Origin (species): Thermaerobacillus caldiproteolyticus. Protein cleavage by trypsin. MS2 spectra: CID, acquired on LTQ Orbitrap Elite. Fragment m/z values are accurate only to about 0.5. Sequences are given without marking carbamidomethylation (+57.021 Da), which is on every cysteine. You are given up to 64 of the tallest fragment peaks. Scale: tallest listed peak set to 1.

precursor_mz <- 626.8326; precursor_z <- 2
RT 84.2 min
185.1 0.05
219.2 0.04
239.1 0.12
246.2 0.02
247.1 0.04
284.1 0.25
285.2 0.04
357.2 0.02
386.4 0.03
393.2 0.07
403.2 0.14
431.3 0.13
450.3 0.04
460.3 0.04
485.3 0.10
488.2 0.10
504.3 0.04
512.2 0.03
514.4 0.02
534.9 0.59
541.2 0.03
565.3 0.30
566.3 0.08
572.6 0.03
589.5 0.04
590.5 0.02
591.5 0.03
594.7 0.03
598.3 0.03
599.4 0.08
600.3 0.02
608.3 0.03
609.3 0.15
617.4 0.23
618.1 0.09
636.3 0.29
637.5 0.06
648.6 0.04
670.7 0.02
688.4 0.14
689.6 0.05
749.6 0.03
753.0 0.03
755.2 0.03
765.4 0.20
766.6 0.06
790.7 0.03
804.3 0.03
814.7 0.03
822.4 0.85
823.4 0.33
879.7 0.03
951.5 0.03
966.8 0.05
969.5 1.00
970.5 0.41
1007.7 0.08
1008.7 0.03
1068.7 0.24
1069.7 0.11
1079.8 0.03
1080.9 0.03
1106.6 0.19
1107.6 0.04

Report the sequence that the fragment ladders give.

Converting the precursor at m/z 626.8326 (2+) to neutral mass gives 1251.651 Da.

y series (read from the C-terminus; start 19.018, water plus a proton):
y2 246.2: +227.2 = maybe A + R, or K/Q + V, or L/I + N; order not shown
y3 393.2: +147.0 = F
y4 450.3: +57.1 = G
y5 565.3: +115.0 = D
y6 636.3: +71.0 = A
y7 765.4: +129.1 = E
y8 822.4: +57.0 = G
y9 969.5: +147.1 = F
y10 1068.7: +99.2 = V
From: last y ion; to: whole peptide (MH+); difference: 184.0 = maybe A + L/I, or P + S; order not shown

b-ion ladder, read starting at the N-terminus, from a single proton (1.007):
b2 185.1: +184.1 = maybe A + L/I, or P + S; order not shown
b3 284.1: +99.0 = V
b4 431.3: +147.2 = F
b5 488.2: +56.9 = G
b6 617.4: +129.2 = E
b7 688.4: +71.0 = A
b? 1106.6: +418.2 = an open gap
From the final b ion to the whole peptide (MH+ minus water): 128.0 = K/Q

Between the cleavages of b 1106.6 and y 246.2, by the precursor mass: 99.1 = V

Sequence with mass gaps: [184.1]VFGEADGFV(K/Q).

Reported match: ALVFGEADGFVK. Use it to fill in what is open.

- AL: calculated 184.121, observed 184.1
Whole peptide: calculated 1251.650 Da, measured 1251.651.

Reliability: secure
Peak labels:
246.2,y2+
393.2,y3+
450.3,y4+
565.3,y5+
636.3,y6+
765.4,y7+
822.4,y8+
969.5,y9+
485.3,y9++
1068.7,y10+
534.9,y10++
591.5,y11++
185.1,b2+
284.1,b3+
431.3,b4+
488.2,b5+
617.4,b6+
688.4,b7+
1106.6,b11+
804.3,y8-H2O+
951.5,y9-H2O+
599.4,b6-H2O+
460.3,a5+
566.3,y5+ iso1
600.3,b6-H2O+ iso1
766.6,y7+ iso1
823.4,y8+ iso1
970.5,y9+ iso1
1069.7,y10+ iso1
1107.6,b11+ iso1